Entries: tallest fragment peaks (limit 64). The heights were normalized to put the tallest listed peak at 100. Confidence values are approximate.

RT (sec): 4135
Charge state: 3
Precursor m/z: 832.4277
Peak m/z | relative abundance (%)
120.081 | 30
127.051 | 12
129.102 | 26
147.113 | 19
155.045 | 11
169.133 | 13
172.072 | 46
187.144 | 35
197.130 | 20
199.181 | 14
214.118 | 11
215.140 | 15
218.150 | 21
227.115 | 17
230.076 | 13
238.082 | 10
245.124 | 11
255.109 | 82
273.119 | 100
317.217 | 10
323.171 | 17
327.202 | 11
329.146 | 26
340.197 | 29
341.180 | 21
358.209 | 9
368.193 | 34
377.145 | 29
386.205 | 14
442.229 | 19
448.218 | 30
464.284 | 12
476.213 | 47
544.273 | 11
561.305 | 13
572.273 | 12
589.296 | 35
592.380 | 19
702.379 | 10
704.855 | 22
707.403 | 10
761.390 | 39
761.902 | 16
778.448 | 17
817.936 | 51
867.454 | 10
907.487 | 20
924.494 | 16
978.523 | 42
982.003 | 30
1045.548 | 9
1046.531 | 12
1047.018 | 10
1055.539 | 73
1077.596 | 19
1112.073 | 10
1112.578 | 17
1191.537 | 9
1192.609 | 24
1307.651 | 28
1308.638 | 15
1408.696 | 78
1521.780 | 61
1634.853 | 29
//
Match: GNTIFDNVIITDDVAEADKFVAK (very high, 99%)
Calculated monoisotopic mass: 2494.2591 Da; Precursor mass error: +0.9 ppm; Intensity explained: 81%; Backbone bonds with an ion: 21 of 22; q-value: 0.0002; Measured neutral mass: 2494.261 Da
Peak annotations:
y1: 147.11
y2: 218.15
y3: 317.22
y4: 464.28
y5: 592.38
y6: 707.40
y7: 778.45
y8: 907.49
y9: 978.52
y10: 1077.60
y11: 1192.61
y12: 1307.65
y13: 1408.70
y13++: 704.86
y14: 1521.78
y14++: 761.39
y15: 1634.85
y15++: 817.94
y16++: 867.45
y17++: 924.49
y18++: 982.00
y19++: 1055.54
y20++: 1112.07
b2: 172.07
b3: 273.12
b4: 386.21
y1-H2O: 129.10
y19-H2O++: 1046.53
y19-NH3++: 1047.02
b2-NH3: 155.05
b3-H2O: 255.11
b4-H2O: 368.19
a3: 245.12
a4: 358.21
internal TI-CO: 187.14
internal TI-H2O: 197.13
internal NV: 214.12
internal TI: 215.14
internal DN: 230.08
internal NVI: 327.20
internal DNV: 329.15
internal FDN: 377.15
internal DNVI: 442.23
internal FDNV: 476.21
imm F: 120.08
y20++ isotope: 1112.58

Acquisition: Proteolytic enzyme: trypsin. For these spectra the fragmentation method was HCD.